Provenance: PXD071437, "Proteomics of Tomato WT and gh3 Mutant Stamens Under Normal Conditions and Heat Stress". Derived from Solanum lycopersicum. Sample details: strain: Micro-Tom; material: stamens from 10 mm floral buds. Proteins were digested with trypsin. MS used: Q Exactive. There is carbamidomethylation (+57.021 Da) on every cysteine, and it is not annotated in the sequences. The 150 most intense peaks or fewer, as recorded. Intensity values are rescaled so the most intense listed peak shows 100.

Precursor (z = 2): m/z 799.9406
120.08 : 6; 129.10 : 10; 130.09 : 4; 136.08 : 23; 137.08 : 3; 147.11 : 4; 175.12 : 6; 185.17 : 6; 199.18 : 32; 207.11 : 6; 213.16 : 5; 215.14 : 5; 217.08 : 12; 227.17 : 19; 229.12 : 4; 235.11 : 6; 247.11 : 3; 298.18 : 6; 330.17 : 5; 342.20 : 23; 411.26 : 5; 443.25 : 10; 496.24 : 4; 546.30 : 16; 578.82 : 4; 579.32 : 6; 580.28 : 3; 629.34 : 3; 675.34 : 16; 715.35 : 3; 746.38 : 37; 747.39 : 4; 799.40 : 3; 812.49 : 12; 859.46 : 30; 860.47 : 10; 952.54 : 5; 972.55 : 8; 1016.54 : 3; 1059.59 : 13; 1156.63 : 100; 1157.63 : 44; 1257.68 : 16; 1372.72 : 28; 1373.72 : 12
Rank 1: ILDTPSLLAEGSAGVR (near certain, 99%)
Modifications: none
Theoretical neutral mass: 1597.8675 Da
Precursor error: -0.6 ppm
Explained intensity: 79%
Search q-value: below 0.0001
Stretches of unproven order: G11-V15
Assignments: 175.12 -> y1 +R, 546.30 -> y6, 675.34 -> y7 +E, 746.38 -> y8 +A, 859.46 -> y9 +L, 972.55 -> y10 +L, 1059.59 -> y11 +S, 1156.63 -> y12 +P, 578.82 -> y12++, 1257.68 -> y13 +T, 629.34 -> y13++, 1372.72 -> y14 +D, 227.17 -> b2 +IL, 342.20 -> b3 +D, 443.25 -> b4 +T, 199.18 -> a2, 217.08 -> internal DT, 229.12 -> internal LD, 298.18 -> internal PSL, 330.17 -> internal LDT, 411.26 -> internal PSLL, 579.32 -> y12++ 13C, 747.39 -> y8 13C, 1157.63 -> y12 13C, 1373.72 -> y14 13C